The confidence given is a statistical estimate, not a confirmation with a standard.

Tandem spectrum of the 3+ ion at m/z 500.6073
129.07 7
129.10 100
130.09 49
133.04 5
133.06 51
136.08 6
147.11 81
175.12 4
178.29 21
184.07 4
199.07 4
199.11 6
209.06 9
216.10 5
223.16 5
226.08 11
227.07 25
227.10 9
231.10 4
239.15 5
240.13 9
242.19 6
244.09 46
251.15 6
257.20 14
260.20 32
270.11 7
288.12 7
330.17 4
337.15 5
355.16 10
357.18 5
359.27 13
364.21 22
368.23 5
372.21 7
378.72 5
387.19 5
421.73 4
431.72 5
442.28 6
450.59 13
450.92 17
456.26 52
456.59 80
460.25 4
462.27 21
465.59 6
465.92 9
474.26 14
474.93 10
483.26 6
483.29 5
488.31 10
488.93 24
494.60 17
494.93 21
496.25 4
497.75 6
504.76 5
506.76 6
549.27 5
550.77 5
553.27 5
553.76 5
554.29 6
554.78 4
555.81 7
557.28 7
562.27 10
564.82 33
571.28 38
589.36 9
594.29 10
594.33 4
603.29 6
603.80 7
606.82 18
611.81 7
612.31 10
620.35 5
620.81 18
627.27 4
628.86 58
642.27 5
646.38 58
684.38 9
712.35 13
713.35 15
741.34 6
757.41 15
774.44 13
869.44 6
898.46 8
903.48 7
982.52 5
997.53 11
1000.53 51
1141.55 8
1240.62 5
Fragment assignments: 147.11 is y1 +K | 260.20 is y2 +L | 359.27 is y3 +V | 488.31 is y4 +E | 589.36 is y5 +T | 646.38 is y6 +G | 774.44 is y7 +Q | 903.48 is y8 +E | 1000.53 is y9 +P | 564.82 is y10(2+) +K | 628.86 is y11(2+) +K | 462.27 is y12(3+) +Q | 244.09 is b2 +DQ | 506.76 is b9(2+) | 1141.55 is b10 +E | 571.28 is b10(2+) | 1240.62 is b11 +V | 620.81 is b11(2+) | 129.10 is y1-H2O | 130.09 is y1-NH3 | 242.19 is y2-H2O | 757.41 is y7-NH3 | 378.72 is y7-H2O(2+) | 982.52 is y9-H2O | 555.81 is y10-H2O(2+) | 620.35 is y11-NH3(2+) | 684.38 is y12-NH3(2+) | 226.08 is b2-H2O | 227.07 is b2-NH3 | 355.16 is b3-NH3 | 483.26 is b4-NH3 | 497.75 is b9-H2O(2+) | 562.27 is b10-H2O(2+) | 611.81 is b11-H2O(2+) | 216.10 is a2 | 494.60 is parent-H2O(3+) | 494.93 is parent-NH3(3+) | 199.11 is internal PE-CO | 227.10 is internal PE | 231.10 is internal TE | 257.20 is internal KK | 270.11 is internal GTE-H2O | 288.12 is internal GTE | 330.17 is internal TEV | 387.19 is internal GTEV | 483.29 is internal KKPE | 642.27 is internal PEQGTE | 612.31 is b11-H2O(2+) isotope
Peptide call: DQKKPEQGTEVLK - high
Modifications: none | Bond coverage: 12 of 12 | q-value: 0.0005 | Protein's organism: Escherichia coli | Neutral mass: 1498.800 Da | Order not shown by the fragments: none

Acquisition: organism=Escherichia coli. Enzyme used for proteolysis: trypsin. Analysis was carried out on Orbitrap Fusion Lumos.